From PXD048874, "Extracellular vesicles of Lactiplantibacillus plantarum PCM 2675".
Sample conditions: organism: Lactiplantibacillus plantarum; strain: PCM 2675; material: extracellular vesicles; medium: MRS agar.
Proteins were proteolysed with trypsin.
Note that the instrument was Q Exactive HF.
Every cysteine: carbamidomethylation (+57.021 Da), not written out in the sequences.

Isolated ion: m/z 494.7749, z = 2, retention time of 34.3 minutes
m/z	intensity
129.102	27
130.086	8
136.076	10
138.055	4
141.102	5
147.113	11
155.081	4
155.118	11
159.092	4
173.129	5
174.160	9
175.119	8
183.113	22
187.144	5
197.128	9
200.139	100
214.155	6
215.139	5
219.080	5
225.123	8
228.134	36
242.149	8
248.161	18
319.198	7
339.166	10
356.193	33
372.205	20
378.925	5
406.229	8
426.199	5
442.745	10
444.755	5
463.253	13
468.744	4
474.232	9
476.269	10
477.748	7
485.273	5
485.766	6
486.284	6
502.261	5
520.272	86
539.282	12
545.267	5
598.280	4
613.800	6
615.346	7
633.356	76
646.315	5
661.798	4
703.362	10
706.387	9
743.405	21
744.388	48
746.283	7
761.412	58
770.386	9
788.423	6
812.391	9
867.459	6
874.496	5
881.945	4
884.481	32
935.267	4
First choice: NLQIGGSATK 99%
Modified residues: none
Chemical formula: C41H73N13O15
Precursor mass error: +0.3 ppm
Matched intensity: 66%
Measured neutral mass: 987.535 Da
Ions assigned:
m/z 129.10: y1-H2O
m/z 130.09: y1-NH3
m/z 147.11: y1
m/z 200.14: a2
m/z 214.16: int. LQ-CO
m/z 228.13: b2
m/z 242.15: int. LQ
m/z 248.16: y2
m/z 319.20: y3
m/z 339.17: b3-NH3
m/z 356.19: b3
m/z 372.21: y8-H2O(2+)
m/z 406.23: y4
m/z 463.25: y5
m/z 485.77: precursor-H2O(2+)
m/z 502.26: y6-H2O
m/z 520.27: y6
m/z 615.35: y7-H2O
m/z 633.36: y7
m/z 743.41: y8-H2O
m/z 744.39: y8-NH3
m/z 761.41: y8
m/z 874.50: y9